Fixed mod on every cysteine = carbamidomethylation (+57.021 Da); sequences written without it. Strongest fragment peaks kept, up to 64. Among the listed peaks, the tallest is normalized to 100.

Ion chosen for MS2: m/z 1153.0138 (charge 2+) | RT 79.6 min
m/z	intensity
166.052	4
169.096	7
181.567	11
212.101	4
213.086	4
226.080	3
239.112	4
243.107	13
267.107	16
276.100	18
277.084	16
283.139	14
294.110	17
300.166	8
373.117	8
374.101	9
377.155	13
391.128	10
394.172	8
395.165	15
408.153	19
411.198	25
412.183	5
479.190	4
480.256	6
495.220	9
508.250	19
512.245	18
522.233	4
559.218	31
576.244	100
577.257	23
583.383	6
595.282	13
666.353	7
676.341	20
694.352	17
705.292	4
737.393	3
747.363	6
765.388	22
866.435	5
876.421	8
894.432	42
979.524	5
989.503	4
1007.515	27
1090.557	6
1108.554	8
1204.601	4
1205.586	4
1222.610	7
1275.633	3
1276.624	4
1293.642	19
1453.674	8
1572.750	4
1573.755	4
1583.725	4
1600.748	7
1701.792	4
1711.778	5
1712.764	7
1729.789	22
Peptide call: HEQLSVAEITNACFEPANQM[+15.9949]
How sure: firm, 99%
Monoisotopic mass: 2304.0151 Da; Cleavages seen: 18 of 19; Measured neutral mass: 2304.013 Da; Order taken from the database: H1-E2
Fragment matches: 576.244 (y5) | 894.432 (b8) | 559.218 (y5-NH3) | 1007.515 (b9) | 411.198 (internal-PANQ) | 1729.789 (b15) | 765.388 (b7) | 676.341 (b6-H2O) | 408.153 (y3) | 1293.642 (b12) | 508.250 (b4) | 512.245 (y5-CH4SO) | 276.100 (y2-H2O) | 694.352 (b6) | 294.110 (y2) | 277.084 (y2-NH3) | 267.107 (b2) | 395.165 (b3) | 283.139 (internal-PAN) | 377.155 (b3-H2O) | 595.282 (b5) | 243.107 (internal-NQ) | 391.128 (y3-NH3) | 1108.554 (b10) | 1453.674 (b13) | 876.421 (b8-H2O) | 1712.764 (b15-NH3) | 1600.748 (b14) | 1222.610 (b11) | 169.096 (internal-PA) | 666.353 (a6) | 480.256 (a4) | 1090.557 (b10-H2O) | 979.524 (a9) | 866.435 (a8) | 412.183 (internal-EPAN) | 1711.778 (b15-H2O) | 1204.601 (b11-H2O) | 1276.624 (b12-NH3) | 1583.725 (b14-NH3) | 1573.755 (a14+i) | 989.503 (b9-H2O) | 239.112 (a2) | 705.292 (y6) | 1572.750 (a14) | 1205.586 (b11-NH3) | 479.190 (y4) | 166.052 (y1) | 1701.792 (a15) | 737.393 (a7) | 1275.633 (b12-H2O)

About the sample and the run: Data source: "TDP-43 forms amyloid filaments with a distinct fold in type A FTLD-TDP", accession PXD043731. The specimen is from Homo sapiens. Sarkosyl-insoluble, pronase-treated TDP-43 filaments dissolved in HFIP, reduced, alkylated, chymotrypsin-digested, STAGE-tip fractionated; nanoLC C18 (HSS T3) on Orbitrap Eclipse, DDA HCD MS2. Protease for the digest: chymotrypsin. Instrument used: Orbitrap Eclipse. Fragmentation used: HCD.